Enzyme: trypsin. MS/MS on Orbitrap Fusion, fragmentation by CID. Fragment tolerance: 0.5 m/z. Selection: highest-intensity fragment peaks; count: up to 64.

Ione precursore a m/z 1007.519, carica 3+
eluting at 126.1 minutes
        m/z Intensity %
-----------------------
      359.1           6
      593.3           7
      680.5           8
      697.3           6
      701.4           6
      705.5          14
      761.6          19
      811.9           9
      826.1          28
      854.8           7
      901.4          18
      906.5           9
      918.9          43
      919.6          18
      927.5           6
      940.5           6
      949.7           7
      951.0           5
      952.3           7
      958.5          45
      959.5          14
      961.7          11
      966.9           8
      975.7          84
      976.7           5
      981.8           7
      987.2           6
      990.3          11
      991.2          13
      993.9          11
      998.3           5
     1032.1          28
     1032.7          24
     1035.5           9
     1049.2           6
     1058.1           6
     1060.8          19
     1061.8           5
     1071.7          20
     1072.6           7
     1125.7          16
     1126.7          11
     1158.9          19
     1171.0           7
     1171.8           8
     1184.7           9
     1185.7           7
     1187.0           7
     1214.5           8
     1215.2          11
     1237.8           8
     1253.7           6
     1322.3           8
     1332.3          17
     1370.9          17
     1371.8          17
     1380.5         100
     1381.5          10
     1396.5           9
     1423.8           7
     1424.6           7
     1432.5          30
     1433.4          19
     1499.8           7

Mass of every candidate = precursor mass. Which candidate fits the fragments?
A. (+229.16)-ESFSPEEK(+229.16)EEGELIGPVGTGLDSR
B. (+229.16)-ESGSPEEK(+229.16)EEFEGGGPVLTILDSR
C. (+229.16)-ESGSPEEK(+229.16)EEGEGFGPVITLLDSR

A ((+229.16)-ESFSPEEK(+229.16)EEGELIGPVGTGLDSR). The b and y ions that match come to 30 for A, 10 for B and 6 for C.

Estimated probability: 0.99
Peak annotations: 593.3 is b3 | 680.5 is b4 | 705.5 is y7 | 761.6 is b9++ | 826.1 is b10++ | 854.8 is b11++ | 901.4 is y9 | 906.5 is b6 | 918.9 is b12++ | 940.5 is y10-H2O | 958.5 is y10 | 959.5 is y10 13C | 975.7 is b13++ | 993.9 is y17++ | 1032.1 is b14++ | 1035.5 is b7 | 1049.2 is y18-H2O++ | 1058.1 is y18++ | 1060.8 is b15++ | 1071.7 is y11 | 1072.6 is y11 13C | 1158.9 is b17++ | 1171.0 is y20++ | 1184.7 is y12 | 1185.7 is y12 13C | 1214.5 is y21++ | 1237.8 is b19++ | 1370.9 is y14 | 1371.8 is y14 13C | 1380.5 is b22++ | 1423.8 is b23++ | 1499.8 is y15